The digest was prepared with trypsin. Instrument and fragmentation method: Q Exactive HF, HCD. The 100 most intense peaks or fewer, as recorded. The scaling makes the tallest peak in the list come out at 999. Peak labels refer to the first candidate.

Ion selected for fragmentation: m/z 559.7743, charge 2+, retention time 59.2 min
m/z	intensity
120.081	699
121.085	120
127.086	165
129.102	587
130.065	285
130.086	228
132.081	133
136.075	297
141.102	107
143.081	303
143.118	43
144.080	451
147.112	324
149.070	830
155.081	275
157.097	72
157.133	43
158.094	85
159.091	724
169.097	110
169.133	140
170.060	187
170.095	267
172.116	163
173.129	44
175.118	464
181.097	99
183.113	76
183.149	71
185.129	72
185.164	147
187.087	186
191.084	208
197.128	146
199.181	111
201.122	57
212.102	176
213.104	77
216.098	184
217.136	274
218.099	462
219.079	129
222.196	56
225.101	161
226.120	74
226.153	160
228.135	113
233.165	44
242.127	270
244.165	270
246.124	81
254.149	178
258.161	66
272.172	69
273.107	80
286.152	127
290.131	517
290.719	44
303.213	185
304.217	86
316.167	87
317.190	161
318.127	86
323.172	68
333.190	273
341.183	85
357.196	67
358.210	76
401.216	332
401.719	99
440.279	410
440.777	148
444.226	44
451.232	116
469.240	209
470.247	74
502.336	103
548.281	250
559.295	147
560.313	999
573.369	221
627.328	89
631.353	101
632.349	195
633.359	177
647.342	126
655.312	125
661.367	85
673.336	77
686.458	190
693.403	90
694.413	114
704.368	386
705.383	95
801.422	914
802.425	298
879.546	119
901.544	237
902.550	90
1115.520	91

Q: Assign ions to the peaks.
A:
mz,ion
129.102,y1-18
130.086,y1-17
147.112,y1
159.091,W immonium
254.149,PGV internal
290.131,a2
316.167,y2-17
318.127,b2
333.190,y2
341.183,PGVS internal
401.216,y7^2
401.719,y7^2 isotope
444.226,y3-17
469.240,PGVSQ internal
470.247,PGVSQ internal isotope
548.281,y4
647.342,y5
704.368,y6
801.422,y7
802.425,y7 isotope

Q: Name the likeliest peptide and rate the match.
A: WMPGVSQWK
Match confidence: firm
Probable co-eluting peptide: SMSQLAILTR [z=2] - y1 175.118, b2 219.079, y4 502.336, y5 573.369, y6 686.458, y8 901.544